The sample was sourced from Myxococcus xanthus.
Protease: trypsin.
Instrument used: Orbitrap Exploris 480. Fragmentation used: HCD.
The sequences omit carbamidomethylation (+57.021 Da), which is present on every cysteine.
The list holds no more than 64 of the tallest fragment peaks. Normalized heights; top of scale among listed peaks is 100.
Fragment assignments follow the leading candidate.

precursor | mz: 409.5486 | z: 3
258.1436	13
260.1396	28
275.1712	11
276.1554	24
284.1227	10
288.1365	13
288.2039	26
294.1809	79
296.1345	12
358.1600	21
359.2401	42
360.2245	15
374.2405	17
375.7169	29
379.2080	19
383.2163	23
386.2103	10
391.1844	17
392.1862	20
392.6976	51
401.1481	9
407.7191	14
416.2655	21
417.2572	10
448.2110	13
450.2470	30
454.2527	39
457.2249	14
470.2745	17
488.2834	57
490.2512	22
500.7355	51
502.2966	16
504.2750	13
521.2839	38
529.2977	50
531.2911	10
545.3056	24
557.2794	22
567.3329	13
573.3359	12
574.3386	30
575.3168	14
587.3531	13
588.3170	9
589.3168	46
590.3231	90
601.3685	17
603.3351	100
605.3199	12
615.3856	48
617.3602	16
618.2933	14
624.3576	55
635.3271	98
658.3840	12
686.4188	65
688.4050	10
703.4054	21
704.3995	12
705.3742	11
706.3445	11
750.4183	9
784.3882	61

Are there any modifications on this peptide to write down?
Negative.

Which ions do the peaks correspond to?
| m/z | ion |
|---|---|
| 383.22 | y3 |
| 392.70 | y7++ |
| 448.21 | y8-H2O++ |
| 454.25 | y4 |
| 500.74 | y9++ |
| 557.28 | y10++ |
| 567.33 | y5 |
| 624.36 | y6 |
| 784.39 | y7 |

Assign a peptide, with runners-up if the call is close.
LLSECGLAHAR
P(correct): 99%
Close rivals: none in contention
Likely co-fragmented peptide: ALNAAGFR (2+), giving y3 379.21, y4 450.25, y5 521.28, y6 635.33